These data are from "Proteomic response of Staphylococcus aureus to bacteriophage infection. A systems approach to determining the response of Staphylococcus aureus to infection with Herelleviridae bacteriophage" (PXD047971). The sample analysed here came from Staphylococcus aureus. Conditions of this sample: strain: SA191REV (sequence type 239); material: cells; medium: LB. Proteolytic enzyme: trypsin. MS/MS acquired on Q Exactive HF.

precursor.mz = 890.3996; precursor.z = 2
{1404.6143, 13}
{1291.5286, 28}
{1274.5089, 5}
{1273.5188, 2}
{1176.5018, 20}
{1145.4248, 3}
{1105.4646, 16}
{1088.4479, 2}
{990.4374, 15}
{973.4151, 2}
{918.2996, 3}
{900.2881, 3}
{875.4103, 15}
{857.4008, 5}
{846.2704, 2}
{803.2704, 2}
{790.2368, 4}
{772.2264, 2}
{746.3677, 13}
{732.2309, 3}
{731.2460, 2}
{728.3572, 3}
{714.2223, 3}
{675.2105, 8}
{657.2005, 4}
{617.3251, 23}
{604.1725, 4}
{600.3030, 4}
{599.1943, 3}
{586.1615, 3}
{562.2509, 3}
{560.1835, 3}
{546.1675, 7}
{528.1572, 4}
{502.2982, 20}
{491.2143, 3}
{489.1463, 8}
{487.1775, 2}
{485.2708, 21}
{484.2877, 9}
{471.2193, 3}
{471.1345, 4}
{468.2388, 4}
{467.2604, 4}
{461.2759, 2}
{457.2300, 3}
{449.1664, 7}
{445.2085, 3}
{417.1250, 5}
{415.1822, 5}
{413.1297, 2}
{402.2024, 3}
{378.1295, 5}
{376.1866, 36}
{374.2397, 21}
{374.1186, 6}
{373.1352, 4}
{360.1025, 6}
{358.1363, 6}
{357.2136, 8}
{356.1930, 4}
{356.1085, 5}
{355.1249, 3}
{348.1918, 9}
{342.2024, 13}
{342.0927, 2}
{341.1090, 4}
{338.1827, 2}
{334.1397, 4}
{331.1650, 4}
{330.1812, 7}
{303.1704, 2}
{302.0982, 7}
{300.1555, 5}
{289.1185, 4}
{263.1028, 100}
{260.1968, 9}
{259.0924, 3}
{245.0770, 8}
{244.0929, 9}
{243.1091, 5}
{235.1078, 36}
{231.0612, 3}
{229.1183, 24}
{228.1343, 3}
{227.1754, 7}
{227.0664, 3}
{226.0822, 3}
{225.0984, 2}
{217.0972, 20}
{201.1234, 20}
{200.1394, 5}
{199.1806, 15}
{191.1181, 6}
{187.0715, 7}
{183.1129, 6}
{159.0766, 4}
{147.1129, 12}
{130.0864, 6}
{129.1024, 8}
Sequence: FDILDADDEEDQNLK
Estimated confidence: 99%
Chemical formula: C75H114N18O32; Calculated monoisotopic mass: 1778.7847 Da; Error: -0.0 ppm; Matched intensity: 80%; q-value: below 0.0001; Taxon: Staphylococcus aureus; Measured neutral mass: 1778.785 Da; Order taken from the database: F1-D2
Fragment assignments: {"y1-H2O": 129.1024, "y1-NH3": 130.0864, "y1": 147.1129, "internal-DA-CO": 159.0766, "internal-DA": 187.0715, "internal-IL-CO": 199.1806, "internal-NL-CO": 200.1394, "internal-DI-CO": 201.1234, "internal-DE-H2O": 227.0664, "internal-IL": 227.1754, "internal-NL": 228.1343, "internal-DI": 229.1183, "internal-DD": 231.0612, "a2": 235.1078, "internal-QN": 243.1091, "internal-DQ": 244.0929, "internal-DE": 245.0770, "internal-EE": 259.0924, "y2": 260.1968, "b2": 263.1028, "internal-LDA": 300.1555, "internal-DAD": 302.0982, "internal-DDE-H2O": 342.0927, "internal-DIL": 342.2024, "a3": 348.1918, "internal-EDQ-H2O": 355.1249, "internal-DEE-H2O": 356.1085, "internal-QNL": 356.1930, "y3-NH3": 357.2136, "internal-DQN": 358.1363, "internal-DDE": 360.1025, "internal-EDQ": 373.1352, "internal-DEE": 374.1186, "y3": 374.2397, "b3": 376.1866, "internal-LDAD": 415.1822, "internal-DADD": 417.1250, "internal-DILD": 457.2300, "internal-DQNL": 471.2193, "y4-H2O": 484.2877, "y4-NH3": 485.2708, "internal-EDQN": 487.1775, "internal-DDEE": 489.1463, "y4": 502.2982, "y5-NH3": 600.3030, "y5": 617.3251, "y6-H2O": 728.3572, "y6": 746.3677, "y7-H2O": 857.4008, "y7": 875.4103, "y8-NH3": 973.4151, "y8": 990.4374, "y9-NH3": 1088.4479, "y9": 1105.4646, "y10": 1176.5018, "y11-H2O": 1273.5188, "y11-NH3": 1274.5089, "y11": 1291.5286, "y12": 1404.6143}